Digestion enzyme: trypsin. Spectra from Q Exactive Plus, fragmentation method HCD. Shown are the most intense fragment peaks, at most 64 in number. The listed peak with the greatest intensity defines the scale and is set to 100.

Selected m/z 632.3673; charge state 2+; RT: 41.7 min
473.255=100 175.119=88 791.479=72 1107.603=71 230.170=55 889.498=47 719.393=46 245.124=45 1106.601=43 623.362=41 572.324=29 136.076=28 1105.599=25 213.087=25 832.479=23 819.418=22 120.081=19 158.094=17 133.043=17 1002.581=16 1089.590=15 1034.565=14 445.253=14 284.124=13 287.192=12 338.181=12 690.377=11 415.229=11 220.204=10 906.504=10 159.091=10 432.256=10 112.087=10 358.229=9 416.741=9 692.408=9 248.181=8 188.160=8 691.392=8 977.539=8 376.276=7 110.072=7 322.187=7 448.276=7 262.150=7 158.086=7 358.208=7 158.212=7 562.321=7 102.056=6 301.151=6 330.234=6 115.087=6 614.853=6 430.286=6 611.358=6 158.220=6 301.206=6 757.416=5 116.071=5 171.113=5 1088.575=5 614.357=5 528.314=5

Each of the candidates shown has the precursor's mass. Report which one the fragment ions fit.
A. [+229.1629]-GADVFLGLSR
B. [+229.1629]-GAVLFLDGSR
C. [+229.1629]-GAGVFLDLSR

Candidate A. How many b and y ions does each candidate match? 15 for A, 7 for B and 8 for C.

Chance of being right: 0.99
Ions assigned:
imm R-NH3 112.087
imm F 120.081
y1-NH3 158.094
int(LG) 171.113
y1 175.119
whole tag 230.170
y2-NH3 245.124
y2 262.150
b1 287.192
a2 330.234
y3-NH3 358.208
b2 358.229
y4-NH3 415.229
y4 432.256
b3 473.255
y5-NH3 528.314
b4 572.324
p-H2O²⁺ 623.362
a5 691.392
y6 692.408
b5 719.393
y7 791.479
b6 832.479
b7 889.498
y8 906.504
y9 977.539
b8 1002.581